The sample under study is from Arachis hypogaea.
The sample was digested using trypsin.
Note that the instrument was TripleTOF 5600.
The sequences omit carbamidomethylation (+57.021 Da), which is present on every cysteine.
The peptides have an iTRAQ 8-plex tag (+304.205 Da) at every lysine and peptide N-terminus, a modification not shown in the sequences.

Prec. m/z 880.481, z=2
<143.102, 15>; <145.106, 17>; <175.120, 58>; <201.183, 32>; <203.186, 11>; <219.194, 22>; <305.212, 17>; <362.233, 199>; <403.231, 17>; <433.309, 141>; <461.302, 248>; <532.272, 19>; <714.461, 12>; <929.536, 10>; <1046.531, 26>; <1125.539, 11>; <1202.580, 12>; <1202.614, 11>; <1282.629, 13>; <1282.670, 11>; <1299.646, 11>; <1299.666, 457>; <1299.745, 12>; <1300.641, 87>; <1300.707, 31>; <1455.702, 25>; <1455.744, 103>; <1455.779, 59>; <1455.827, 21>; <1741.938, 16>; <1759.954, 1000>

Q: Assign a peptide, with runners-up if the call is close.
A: {"GVPGVSQAVEELDR": "high"}

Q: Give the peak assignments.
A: 175.120 is y1, 305.212 is tag ion, 362.233 is b1, 403.231 is y3, 433.309 is a2, 461.302 is b2, 532.272 is y4, 929.536 is b7, 1202.614 is y11, 1282.629 is y12-NH3, 1299.646 is y12, 1759.954 is parent

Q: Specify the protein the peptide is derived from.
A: Protein TIC110 (Ahy_B07g087254, A0A444YBK8), residues 355 to 368.